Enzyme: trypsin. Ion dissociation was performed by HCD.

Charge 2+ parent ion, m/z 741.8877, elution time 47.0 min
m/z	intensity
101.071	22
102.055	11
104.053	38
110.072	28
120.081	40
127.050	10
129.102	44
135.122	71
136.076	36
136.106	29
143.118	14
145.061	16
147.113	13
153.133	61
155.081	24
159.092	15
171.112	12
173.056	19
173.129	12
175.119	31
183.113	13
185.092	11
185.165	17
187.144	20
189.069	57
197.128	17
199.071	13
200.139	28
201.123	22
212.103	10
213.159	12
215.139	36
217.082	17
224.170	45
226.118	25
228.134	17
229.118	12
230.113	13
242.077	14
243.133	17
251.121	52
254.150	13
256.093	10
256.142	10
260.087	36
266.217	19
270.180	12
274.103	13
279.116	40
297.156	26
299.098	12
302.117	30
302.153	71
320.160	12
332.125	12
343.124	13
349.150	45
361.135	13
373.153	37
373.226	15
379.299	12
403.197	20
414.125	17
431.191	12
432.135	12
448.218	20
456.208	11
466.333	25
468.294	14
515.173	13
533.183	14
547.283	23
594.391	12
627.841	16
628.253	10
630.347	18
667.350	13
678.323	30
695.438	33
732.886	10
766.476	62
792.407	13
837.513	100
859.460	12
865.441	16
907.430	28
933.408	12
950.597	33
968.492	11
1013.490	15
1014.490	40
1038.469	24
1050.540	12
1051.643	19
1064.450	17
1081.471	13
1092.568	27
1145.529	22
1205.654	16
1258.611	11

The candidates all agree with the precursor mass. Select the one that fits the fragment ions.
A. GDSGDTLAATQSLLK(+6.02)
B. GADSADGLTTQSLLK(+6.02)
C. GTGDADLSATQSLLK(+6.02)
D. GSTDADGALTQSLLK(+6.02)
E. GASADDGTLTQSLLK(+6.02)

Option A: GDSGDTLAATQSLLK(+6.02).

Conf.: 99%
Ion assignments: y1 (153.133), y2 (266.217), y3 (379.299), y4 (466.333), y5 (594.391), y6 (695.438), y7 (766.476), y8 (837.513), y9 (950.597), y10 (1051.643), b2 (173.056), b3 (260.087), b5 (432.135), b6 (533.183), y1-H2O (135.122), y1-NH3 (136.106), b3-H2O (242.077), b4-H2O (299.098), b5-H2O (414.125), b6-H2O (515.173), b7-H2O (628.253), a2 (145.061), precursor-H2O++ (732.886), int. GDT-H2O (256.093), int. GDT (274.103), int. SGDT (361.135), imm. Q (101.071)